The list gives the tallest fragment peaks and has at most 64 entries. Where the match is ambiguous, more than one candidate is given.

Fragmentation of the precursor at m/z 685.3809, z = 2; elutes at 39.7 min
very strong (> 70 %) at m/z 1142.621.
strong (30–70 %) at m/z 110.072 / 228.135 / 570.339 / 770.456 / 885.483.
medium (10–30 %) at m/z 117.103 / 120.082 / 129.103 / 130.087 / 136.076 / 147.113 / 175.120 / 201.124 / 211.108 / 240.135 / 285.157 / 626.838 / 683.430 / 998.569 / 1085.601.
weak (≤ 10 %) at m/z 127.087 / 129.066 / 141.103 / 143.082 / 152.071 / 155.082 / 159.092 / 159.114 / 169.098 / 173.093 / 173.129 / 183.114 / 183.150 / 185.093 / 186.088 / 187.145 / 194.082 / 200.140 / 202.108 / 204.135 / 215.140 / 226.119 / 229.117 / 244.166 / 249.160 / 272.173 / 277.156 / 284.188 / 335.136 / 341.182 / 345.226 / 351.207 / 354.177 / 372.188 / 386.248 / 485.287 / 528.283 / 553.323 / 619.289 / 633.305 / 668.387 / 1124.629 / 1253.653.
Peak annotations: 175.120 (y_1+); 345.226 (y_3+); 570.339 (y_5+); 683.430 (y_6+); 770.456 (y_7+); 885.483 (y_8+); 998.569 (y_9+); 1085.601 (y_10+); 1142.621 (y_11+); 228.135 (b_2+); 285.157 (b_3+); 372.188 (b_4+); 1253.653 (y_12-NH3+); 626.838 (y_12-H2O++); 211.108 (b_2-NH3+); 354.177 (b_4-H2O+); 200.140 (a_2+); 173.129 (SL-CO internal); 183.114 (SL-H2O internal); 186.088 (QG internal); 201.124 (SL internal); 226.119 (PQ internal); 229.117 (LD internal)
Rank 1: VQGSLDSLPQAVR
Confidence in the match: very strong, 99%
Also possible: nothing close
Modifications: none; Molecular formula: C58H100N18O20; Theoretical neutral mass: 1368.7361 Da; Precursor error: +8.1 ppm; Bond coverage: 9 of 12; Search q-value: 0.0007; Protein: Phosphoenolpyruvate carboxykinase, cytosolic [GTP] (PCK1, P35558); Protein's organism: Homo sapiens; Measured neutral mass: 1368.747 Da; Termini: one end was not made by the enzyme; Residues whose order the peaks leave open: V1-Q2, P9-Q10, A11-V12

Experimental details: Biological source: Homo sapiens. Peptides were produced with trypsin as the protease. Instrument = Q Exactive; fragmentation = HCD.